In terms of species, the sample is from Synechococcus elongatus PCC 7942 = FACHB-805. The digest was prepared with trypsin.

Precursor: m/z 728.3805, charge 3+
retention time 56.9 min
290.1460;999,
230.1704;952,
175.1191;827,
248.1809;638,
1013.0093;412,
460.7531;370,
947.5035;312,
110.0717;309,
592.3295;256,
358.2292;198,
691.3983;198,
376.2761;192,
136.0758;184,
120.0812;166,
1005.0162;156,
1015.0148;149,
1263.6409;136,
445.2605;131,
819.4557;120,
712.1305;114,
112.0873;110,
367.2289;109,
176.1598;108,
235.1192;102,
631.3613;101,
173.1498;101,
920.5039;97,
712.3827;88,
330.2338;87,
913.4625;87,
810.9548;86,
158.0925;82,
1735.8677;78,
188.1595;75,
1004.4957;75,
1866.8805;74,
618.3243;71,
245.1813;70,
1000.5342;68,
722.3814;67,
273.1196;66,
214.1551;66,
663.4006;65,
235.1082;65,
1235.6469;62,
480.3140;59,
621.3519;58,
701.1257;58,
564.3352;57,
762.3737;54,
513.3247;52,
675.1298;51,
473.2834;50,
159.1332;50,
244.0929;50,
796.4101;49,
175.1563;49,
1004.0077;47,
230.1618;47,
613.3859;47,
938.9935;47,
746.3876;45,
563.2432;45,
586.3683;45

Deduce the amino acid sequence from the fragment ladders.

The neutral mass calculated from the precursor m/z 728.3805 and charge 3+ is 2182.120 Da.

The y series goes from the C-terminus, and its starting value is water plus a proton (19.018):
y1 175.1191: +156.1013 = R
y2 290.1460: +115.0269 = D
y ion 563.2432: +273.0972 = tentatively C(+57.02) + L/I, or S + W, order unknown
y ion 920.5039: +357.2607 = K(+229.16)
y ion 1235.6469: +315.1430 = an unresolved gap
MH+ exceeds the last y ion by 947.48, corresponding to an unresolved gap

The b-ion series, read from the N-terminus, with a start of 1.007 (one proton):
b1 358.2292: +357.2219 = Q with the terminal +229.16
b2 445.2605: +87.0313 = S
b3 592.3295: +147.0690 = F
b4 691.3983: +99.0688 = V
b5 819.4557: +128.0574 = Q
b ion 1263.6409: +444.1852 = an unresolved gap

The complement of y 1235.6469 lies 129.03 from b 819.4557: E

Combined: (+229.16)-QSFVQE(315.1430 Da)K(+229.16)(273.0972 Da)DR. These steps give only the mass of each gap.

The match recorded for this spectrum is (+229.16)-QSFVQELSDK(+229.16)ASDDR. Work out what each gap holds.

315.1430 = LSD (calculated 315.143)
273.0972 = ASD (calculated 273.096)
Calculated mass 2182.127 Da; observed 2182.120 Da.

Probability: 0.99
Marked peaks: 175.1191 is y1; 290.1460 is y2; 563.2432 is y5; 920.5039 is y6; 460.7531 is y6^2+; 1235.6469 is y9; 618.3243 is y9^2+; 796.4101 is y12^2+; 913.4625 is y14^2+; 358.2292 is b1; 445.2605 is b2; 592.3295 is b3; 691.3983 is b4; 819.4557 is b5; 1263.6409 is b9; 810.9548 is b10^2+; 947.5035 is b13^2+; 1005.0162 is b14^2+; 158.0925 is y1-NH3; 273.1196 is y2-NH3; 938.9935 is b13-NH3^2+; 330.2338 is a1; 564.3352 is a3; 663.4006 is a4; 722.3814 is parent-H2O^3+; 235.1082 is SF internal; 631.3613 is SDK(+229.16)A internal; 112.0873 is immonium R-NH3; 120.0812 is immonium F; 230.1704 is whole tag